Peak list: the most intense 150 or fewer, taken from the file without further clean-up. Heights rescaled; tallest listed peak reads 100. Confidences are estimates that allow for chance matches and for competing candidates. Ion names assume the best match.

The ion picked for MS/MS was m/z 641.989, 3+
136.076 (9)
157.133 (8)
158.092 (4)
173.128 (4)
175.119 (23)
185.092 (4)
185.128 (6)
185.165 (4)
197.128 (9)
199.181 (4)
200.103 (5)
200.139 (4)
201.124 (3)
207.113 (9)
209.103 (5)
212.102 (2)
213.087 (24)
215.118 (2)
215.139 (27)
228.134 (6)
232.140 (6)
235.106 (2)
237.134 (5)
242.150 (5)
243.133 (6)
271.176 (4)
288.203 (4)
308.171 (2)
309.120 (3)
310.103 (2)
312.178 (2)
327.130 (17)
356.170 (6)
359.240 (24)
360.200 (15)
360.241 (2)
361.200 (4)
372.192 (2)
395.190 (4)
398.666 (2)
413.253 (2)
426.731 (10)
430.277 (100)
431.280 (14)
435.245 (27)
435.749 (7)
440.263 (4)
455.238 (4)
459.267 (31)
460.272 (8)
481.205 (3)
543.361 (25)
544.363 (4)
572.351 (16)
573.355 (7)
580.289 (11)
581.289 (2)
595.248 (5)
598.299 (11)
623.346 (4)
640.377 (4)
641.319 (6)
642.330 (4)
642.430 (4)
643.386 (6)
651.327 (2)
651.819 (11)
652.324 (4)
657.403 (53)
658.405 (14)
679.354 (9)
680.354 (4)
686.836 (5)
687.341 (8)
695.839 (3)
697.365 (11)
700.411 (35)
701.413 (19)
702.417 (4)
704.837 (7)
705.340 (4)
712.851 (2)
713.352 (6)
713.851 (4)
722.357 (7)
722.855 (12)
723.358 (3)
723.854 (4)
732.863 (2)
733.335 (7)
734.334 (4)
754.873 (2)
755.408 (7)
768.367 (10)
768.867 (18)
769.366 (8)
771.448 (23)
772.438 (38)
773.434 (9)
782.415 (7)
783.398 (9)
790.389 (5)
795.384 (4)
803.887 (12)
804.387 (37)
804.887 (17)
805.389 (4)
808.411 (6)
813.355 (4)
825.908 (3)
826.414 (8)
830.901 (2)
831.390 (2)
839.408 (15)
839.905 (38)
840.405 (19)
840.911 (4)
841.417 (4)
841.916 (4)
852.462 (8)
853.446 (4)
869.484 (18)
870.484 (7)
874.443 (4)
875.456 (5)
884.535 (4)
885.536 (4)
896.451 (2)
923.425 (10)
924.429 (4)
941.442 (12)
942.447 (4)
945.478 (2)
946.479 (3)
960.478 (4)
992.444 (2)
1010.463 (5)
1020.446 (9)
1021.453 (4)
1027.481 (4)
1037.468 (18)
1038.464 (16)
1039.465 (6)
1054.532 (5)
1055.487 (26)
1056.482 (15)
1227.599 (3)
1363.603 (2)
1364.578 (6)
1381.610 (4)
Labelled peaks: 175.12 = y1 | 288.20 = y2 | 359.24 = y3 | 430.28 = y4 | 543.36 = y5 | 657.40 = y6 | 772.44 = y7 | 869.48 = y8 | 435.25 = y8^2 | 1227.60 = y11 | 243.13 = b2 | 598.30 = b5 | 697.37 = b6 | 826.41 = b7 | 941.44 = b8 | 1055.49 = b9 | 1381.61 = b12 | 158.09 = y1-NH3 | 271.18 = y2-NH3 | 413.25 = y4-NH3 | 640.38 = y6-NH3 | 755.41 = y7-NH3 | 852.46 = y8-NH3 | 426.73 = y8-NH3^2 | 372.19 = b3-H2O | 580.29 = b5-H2O | 679.35 = b6-H2O | 923.43 = b8-H2O | 1037.47 = b9-H2O | 1363.60 = b12-H2O | 1364.58 = b12-NH3 | 215.14 = a2 | 1027.48 = a9 | 157.13 = internal IA-CO | 185.09 = internal PD-CO | 185.13 = internal IA | 200.14 = internal NI-CO | 209.10 = internal AH | 212.10 = internal NP | 213.09 = internal PD | 228.13 = internal NI | 237.13 = internal HV | 308.17 = internal AHV | 327.13 = internal DNP | 356.17 = internal FAH | 455.24 = internal FAHV | 481.21 = internal HVED | 360.24 = y3 iso1 | 431.28 = y4 iso1 | 435.75 = y8^2 iso1 | 544.36 = y5 iso1 | 581.29 = b5-H2O iso1 | 658.41 = y6 iso1 | 680.35 = b6-H2O iso1 | 870.48 = y8 iso1 | 924.43 = b8-H2O iso1 | 942.45 = b8 iso1 | 1038.46 = b9-H2O iso1 | 1039.47 = b9-H2O iso2 | 1056.48 = b9 iso1
Suggested sequence: ELFAHVEDNPDNIAALR, confident, 99%
Formula: C84H130N24O28
Matched intensity: 52%
Backbone bonds with an ion: 13 of 16
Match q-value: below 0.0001
Species: Paracoccus denitrificans
Measured neutral mass: 1922.945 Da
Order not fixed by the main ion series: E1-L2, F3-H5
Probable co-eluting peptide: AYPTHYPPHITEQAAIAGALVQGR, charge 4, m/z 641.09; its peaks: 232.14 = y2 | 235.11 = b2 | 360.20 = y3 | 459.27 = y4 | 572.35 = y5 | 643.39 = y6 | 700.41 = y7 | 733.34 = b6 | 771.45 = y8 | 884.54 = y9

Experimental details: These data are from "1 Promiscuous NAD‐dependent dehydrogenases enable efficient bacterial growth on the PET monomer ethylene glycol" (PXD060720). This one is from Paracoccus denitrificans SD1. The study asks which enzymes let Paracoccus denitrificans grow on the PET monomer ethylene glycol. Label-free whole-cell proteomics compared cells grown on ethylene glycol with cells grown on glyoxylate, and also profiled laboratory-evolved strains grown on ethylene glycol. Conditions of this sample: material: cells. Protease: trypsin. Spectra were acquired by HCD fragmentation; the instrument was Orbitrap Exploris 480.